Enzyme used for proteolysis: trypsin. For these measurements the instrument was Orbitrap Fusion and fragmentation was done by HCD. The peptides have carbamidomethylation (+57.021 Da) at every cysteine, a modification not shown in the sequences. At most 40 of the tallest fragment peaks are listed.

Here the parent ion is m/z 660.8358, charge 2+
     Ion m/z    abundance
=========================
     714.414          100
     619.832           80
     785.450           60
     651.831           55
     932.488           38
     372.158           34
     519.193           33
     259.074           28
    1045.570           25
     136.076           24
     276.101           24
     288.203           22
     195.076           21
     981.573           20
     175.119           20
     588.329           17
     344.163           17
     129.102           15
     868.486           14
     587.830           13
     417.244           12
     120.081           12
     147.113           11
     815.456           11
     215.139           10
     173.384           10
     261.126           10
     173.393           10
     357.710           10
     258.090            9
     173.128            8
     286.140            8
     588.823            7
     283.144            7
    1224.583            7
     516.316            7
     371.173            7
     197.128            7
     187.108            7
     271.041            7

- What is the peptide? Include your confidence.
  #1 QM[Oxidation]IM[Oxidation]APTVELR - high

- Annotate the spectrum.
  [(714.414, "y6+"), (785.450, "y7+"), (651.831, "precursor-H2O++"), (932.488, "y8+"), (372.158, "b3-NH3+"), (519.193, "b4-NH3+"), (259.074, "b2-NH3+"), (1045.570, "y9+"), (276.101, "b2+"), (288.203, "y2+"), (981.573, "y9-CH4SO+"), (175.119, "y1+"), (868.486, "y8-CH4SO+"), (417.244, "y3+"), (261.126, "internal M[Oxidation]I"), (357.710, "y6++"), (258.090, "b2-H2O+"), (516.316, "y4+"), (371.173, "b3-H2O+")]

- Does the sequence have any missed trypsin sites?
  Count: 0.

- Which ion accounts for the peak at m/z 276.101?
  The signal at m/z 276.101 corresponds to b2+, namely the first 2 residues (QM), charge 1+.

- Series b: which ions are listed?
  b2.